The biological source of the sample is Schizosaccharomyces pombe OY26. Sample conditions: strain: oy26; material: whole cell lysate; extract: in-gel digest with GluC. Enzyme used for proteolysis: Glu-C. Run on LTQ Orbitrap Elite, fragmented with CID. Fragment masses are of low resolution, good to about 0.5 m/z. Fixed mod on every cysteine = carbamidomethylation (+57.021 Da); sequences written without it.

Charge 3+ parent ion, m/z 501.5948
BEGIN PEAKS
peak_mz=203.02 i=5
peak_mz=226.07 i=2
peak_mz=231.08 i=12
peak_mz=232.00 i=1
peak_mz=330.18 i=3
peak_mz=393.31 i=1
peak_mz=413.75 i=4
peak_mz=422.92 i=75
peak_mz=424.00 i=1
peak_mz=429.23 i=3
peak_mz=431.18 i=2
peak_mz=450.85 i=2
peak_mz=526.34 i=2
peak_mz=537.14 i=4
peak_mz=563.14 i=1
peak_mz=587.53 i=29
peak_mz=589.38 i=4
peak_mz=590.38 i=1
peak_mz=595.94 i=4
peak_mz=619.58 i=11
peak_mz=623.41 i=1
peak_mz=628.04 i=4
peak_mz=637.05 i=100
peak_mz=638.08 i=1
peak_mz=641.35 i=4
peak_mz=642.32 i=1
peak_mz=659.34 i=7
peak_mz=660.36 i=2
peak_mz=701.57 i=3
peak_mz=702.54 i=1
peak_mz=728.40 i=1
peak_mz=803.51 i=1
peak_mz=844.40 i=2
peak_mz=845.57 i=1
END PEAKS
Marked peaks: y7 844.40, y7++ 422.92, y10++ 587.53, y11++ 637.05, y12++ 701.57, b2 231.08, b3 330.18, b6 659.34, y7-H2O++ 413.75, b6-H2O 641.35, a2 203.02, b6-H2O 13C 642.32, b6 13C 660.36, y7 13C 845.57
Proposed peptide: TEVTIDPKSDRLE (secure, 99%)
Modifications: none | Formula: C63H107N17O25 | Calculated mass: 1501.7624 Da | Intensity explained: 84% | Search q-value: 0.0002 | Source protein: Aconitase-ribosomal protein bL21m fusion protein (aco2, Q9P7D4) | Organism: Schizosaccharomyces pombe | Residues the ladder does not order: T4-D6, P7-E13